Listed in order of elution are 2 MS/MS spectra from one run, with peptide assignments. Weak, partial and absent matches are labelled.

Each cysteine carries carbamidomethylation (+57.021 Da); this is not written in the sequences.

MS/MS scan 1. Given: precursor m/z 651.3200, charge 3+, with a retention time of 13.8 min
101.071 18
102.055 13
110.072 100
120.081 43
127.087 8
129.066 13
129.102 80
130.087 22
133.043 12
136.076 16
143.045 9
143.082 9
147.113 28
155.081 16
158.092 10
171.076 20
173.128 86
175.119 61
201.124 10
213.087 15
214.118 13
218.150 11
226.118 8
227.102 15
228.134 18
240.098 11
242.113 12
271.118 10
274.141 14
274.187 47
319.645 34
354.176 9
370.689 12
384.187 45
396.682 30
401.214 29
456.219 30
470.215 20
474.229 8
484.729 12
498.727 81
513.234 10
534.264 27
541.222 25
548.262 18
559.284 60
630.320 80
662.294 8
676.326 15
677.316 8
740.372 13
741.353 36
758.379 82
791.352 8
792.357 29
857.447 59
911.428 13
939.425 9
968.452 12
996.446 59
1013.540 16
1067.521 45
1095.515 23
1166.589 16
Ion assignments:
immonium H 110.072
y7 758.379
b9²⁺ 498.727
y6 630.320
y1 175.119
y5 559.284
y8 857.447
b9 996.446
y3-NH3 384.187
a10 1067.521
immonium F 120.081
y7-NH3 741.353
b5²⁺ 319.645
b7²⁺ 396.682
y3 401.214
b7 792.357
b10 1095.515
b8²⁺ 470.215
internal VQ 228.134
b10²⁺ 548.262
immonium Q 101.071
internal PG 155.081
y10 1013.540
internal PE 227.102
immonium E 102.055
a8 911.428
internal AG 129.066
y7-H2O 740.372
y7-H2O²⁺ 370.689
a9 968.452
immonium C(cam) 133.043
b4²⁺ 271.118
y1-NH3 158.092
b8 939.425
internal PG-CO 127.087
Putative IDs: {"HRSCPPGFGVVQAGTPER": 0.90}
Modified residues: only the fixed ones
Order not fixed by the main ion series: H1-C4, P6-G7, G14-T15, P16-E17

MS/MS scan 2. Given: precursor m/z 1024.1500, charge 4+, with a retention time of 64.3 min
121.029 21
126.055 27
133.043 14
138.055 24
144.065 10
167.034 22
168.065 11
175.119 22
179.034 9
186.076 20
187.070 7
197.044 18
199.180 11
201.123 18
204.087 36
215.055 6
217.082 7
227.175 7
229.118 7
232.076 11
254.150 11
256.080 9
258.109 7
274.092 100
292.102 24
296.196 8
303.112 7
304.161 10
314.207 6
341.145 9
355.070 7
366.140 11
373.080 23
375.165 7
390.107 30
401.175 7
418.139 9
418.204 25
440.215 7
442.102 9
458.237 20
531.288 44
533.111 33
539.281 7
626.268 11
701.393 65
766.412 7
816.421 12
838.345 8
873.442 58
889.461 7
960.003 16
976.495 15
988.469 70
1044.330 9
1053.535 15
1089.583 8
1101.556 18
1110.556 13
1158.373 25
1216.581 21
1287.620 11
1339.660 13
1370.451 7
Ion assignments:
y9 988.469
y6 701.393
y8 873.442
y4 531.288
b4-NH3 533.111
b3 390.107
b9-NH3 1158.373
y3 418.204
b3-NH3 373.080
y1 175.119
y11 1216.581
internal DI-CO 201.123
y10 1101.556
a1 133.043
y7 816.421
y12 1287.620
internal AC 232.076
internal PYNHN 626.268
internal IL-CO 199.180
y2 304.161
internal DACA 418.139
internal PDQ 341.145
b8-NH3 1044.330
internal IL 227.175
internal AAD 258.109
internal DT 217.082
internal ACA 303.112
y3-NH3 401.175
internal AD 187.070
internal DI 229.118
internal PYN 375.165
b11-NH3 1370.451
Putative IDs: {"CDNCPYNHNPDQADTDNN(deam)GEGDACAADIDGDGILNER": 0.55, "CDNCPYNHNPDQADTDN(deam)NGEGDACAADIDGDGILNER": 0.10, "CDNCPYNHN(deam)PDQADTDNNGEGDACAADIDGDGILNER": 0.05, "CDNCPYNHNPDQ(deam)ADTDNNGEGDACAADIDGDGILNER": 0.05}
Too few site-determining ions to place the modification firmly.

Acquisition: The sample was sourced from Homo sapiens. Supernatant proteins of IL-1beta-stimulated fibroblasts digested for bottom-up data-dependent LC-MS/MS on a Q Exactive Orbitrap; MaxQuant label-free quantification. Recorded for this sample: material: cell culture supernatant; extract: secreted protein fraction; treatment: interleukin 1-beta; method: data-dependent LC-MS/MS, Q Exactive, label-free. Digestion of the proteins employed trypsin. The spectra were recorded with HCD fragmentation.